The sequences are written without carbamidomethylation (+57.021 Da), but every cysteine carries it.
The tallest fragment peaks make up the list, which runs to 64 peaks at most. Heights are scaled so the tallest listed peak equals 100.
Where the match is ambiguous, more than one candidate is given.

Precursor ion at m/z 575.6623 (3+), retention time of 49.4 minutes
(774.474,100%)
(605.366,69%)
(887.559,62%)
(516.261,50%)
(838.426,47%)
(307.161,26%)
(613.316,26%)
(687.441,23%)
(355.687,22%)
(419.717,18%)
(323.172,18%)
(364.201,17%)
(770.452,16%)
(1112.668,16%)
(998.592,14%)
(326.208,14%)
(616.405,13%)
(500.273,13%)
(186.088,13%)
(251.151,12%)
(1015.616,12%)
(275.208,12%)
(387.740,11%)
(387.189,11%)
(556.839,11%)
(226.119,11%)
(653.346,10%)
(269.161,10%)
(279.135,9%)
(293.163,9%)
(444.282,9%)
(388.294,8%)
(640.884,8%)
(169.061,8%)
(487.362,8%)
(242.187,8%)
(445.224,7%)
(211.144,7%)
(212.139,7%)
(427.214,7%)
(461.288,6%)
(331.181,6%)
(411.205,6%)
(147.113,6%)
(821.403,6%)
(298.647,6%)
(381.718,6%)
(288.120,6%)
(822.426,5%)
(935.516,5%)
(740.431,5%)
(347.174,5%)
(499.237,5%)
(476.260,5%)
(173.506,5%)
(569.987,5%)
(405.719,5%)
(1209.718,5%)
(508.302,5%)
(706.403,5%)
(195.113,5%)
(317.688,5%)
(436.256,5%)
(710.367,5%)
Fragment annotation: 147.113: y1 | 169.061: b2-NH3 | 186.088: b2 | 195.113: internal PP | 226.119: internal PQ | 242.187: internal LK | 275.208: y2 | 288.120: internal SAE | 298.647: b6-NH3++ | 307.161: b6++ | 323.172: internal PPQ | 331.181: internal KMA | 347.174: b7-NH3++ | 355.687: b7++ | 387.189: internal SAEV | 387.740: y7++ | 388.294: y3 | 411.205: b8-NH3++ | 419.717: b8++ | 427.214: b4-H2O | 436.256: internal PPQI | 444.282: y8++ | 445.224: b4 | 476.260: b9++ | 487.362: y4 | 499.237: b5-NH3 | 516.261: b5 | 556.839: y10++ | 569.987: precursor-NH3+++ | 605.366: y11++ | 613.316: b6 | 616.405: y5 | 640.884: y12++ | 687.441: y6 | 706.403: y13++ | 710.367: b7 | 770.452: y14++ | 774.474: y7 | 821.403: b8-NH3 | 838.426: b8 | 887.559: y8 | 998.592: y9-NH3 | 1015.616: y9 | 1112.668: y10 | 1209.718: y11
Rank 1: GQKMAPPQISAEVLKK
Assignment confidence: almost certain
Next best: -
Modified residues: none; Chemical formula: C76H133N21O22S; Theoretical neutral mass: 1723.9655 Da; Precursor mass error: -0.2 ppm; Matched intensity: 83%; Bond coverage: 14 of 15; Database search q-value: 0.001; Measured neutral mass: 1723.965 Da; Residues the ladder does not order: G1-Q2

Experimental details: The protease here was trypsin. Fragmentation was done with HCD.